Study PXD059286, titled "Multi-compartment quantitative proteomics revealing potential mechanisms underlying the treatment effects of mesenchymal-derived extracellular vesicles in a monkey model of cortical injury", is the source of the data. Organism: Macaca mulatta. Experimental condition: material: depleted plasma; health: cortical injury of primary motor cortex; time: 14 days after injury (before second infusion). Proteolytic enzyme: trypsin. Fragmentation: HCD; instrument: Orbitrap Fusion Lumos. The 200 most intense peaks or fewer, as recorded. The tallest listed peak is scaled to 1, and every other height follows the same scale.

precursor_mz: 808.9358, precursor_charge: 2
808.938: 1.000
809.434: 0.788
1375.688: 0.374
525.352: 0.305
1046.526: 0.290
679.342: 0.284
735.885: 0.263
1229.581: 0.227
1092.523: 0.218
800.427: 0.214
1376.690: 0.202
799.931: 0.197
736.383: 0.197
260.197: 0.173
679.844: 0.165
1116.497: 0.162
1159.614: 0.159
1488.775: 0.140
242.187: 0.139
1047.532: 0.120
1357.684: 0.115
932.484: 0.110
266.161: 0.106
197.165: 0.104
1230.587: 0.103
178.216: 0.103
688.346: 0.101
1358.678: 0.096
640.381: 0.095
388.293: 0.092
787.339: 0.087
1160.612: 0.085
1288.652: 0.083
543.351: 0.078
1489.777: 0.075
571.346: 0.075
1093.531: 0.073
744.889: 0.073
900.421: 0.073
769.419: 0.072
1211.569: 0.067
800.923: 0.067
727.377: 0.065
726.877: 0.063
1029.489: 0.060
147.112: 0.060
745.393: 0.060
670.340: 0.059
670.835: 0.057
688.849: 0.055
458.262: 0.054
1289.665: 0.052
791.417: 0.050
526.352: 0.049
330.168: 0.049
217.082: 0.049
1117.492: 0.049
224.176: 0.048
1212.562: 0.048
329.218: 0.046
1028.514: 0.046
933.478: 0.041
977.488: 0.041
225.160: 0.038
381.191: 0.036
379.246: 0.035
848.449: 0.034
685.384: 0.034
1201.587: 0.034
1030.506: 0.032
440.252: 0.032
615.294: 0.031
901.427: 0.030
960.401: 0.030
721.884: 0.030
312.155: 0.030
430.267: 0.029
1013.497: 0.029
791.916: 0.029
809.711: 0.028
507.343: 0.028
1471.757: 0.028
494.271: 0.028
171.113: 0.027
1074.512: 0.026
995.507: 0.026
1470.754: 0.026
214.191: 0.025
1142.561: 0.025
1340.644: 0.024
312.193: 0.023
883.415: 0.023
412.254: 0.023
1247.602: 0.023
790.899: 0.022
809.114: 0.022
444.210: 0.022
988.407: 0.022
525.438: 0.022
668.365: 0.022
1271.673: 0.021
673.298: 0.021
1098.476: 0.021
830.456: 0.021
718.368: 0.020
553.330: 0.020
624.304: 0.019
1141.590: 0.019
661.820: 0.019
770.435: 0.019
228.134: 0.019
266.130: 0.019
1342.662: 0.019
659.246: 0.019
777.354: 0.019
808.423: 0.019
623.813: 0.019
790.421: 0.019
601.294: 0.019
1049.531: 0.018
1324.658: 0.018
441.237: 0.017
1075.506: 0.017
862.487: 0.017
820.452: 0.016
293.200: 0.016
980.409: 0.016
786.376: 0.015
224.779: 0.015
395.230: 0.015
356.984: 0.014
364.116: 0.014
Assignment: KLSEINYEDHKLK (99%)
Modifications: none; Theoretical neutral mass: 1615.8570 Da; Explained intensity: 83%; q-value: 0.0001; Precursor neutral mass: 1615.857 Da; Order not shown by the fragments: none
Assignments:
m/z 147.112: y1+
m/z 214.191: a2+
m/z 217.082: internal SE
m/z 224.176: b2-H2O+
m/z 225.160: b2-NH3+
m/z 228.134: internal IN
m/z 242.187: b2+
m/z 260.197: y2+
m/z 266.161: internal HK
m/z 312.155: internal LSE-H2O
m/z 312.193: b3-NH3+
m/z 329.218: b3+
m/z 330.168: internal LSE
m/z 379.246: internal HKL
m/z 381.191: internal DHK
m/z 388.293: y3+
m/z 430.267: a4+
m/z 440.252: b4-H2O+
m/z 441.237: b4-NH3+
m/z 444.210: internal SEIN
m/z 458.262: b4+
m/z 494.271: internal DHKL
m/z 507.343: y4-H2O+
m/z 525.352: y4+
m/z 526.352: y4+ isotope
m/z 543.351: a5+
m/z 553.330: b5-H2O+
m/z 571.346: b5+
m/z 615.294: b10++
m/z 640.381: y5+
m/z 668.365: b6-NH3+
m/z 670.340: b11-H2O++
m/z 679.342: b11++
m/z 679.844: b11++ isotope
m/z 685.384: b6+
m/z 688.346: y11++
m/z 688.849: y11++ isotope
m/z 726.877: b12-H2O++
m/z 727.377: b12-NH3++
m/z 735.885: b12++
m/z 736.383: b12++ isotope
m/z 744.889: y12++
m/z 745.393: y12++ isotope
m/z 769.419: y6+
m/z 799.931: precursor-H2O++
m/z 800.427: precursor-NH3++
m/z 800.923: precursor-NH3++ isotope
m/z 808.938: precursor++
m/z 809.434: precursor++ isotope
m/z 820.452: a7+
m/z 848.449: b7+
m/z 932.484: y7+
m/z 977.488: b8+
m/z 1028.514: y8-H2O+
m/z 1046.526: y8+
m/z 1047.532: y8+ isotope
m/z 1074.512: b9-H2O+
m/z 1075.506: b9-H2O+ isotope
m/z 1092.523: b9+
m/z 1093.531: b9+ isotope
m/z 1141.590: y9-H2O+
m/z 1159.614: y9+
m/z 1160.612: y9+ isotope
m/z 1201.587: a10+
m/z 1211.569: b10-H2O+
m/z 1212.562: b10-H2O+ isotope
m/z 1229.581: b10+
m/z 1230.587: b10+ isotope
m/z 1288.652: y10+
m/z 1289.665: y10+ isotope
m/z 1340.644: b11-NH3+
m/z 1357.684: b11+
m/z 1358.678: b11+ isotope
m/z 1375.688: y11+
m/z 1376.690: y11+ isotope
m/z 1470.754: b12+
m/z 1471.757: y12-NH3+
m/z 1488.775: y12+
m/z 1489.777: y12+ isotope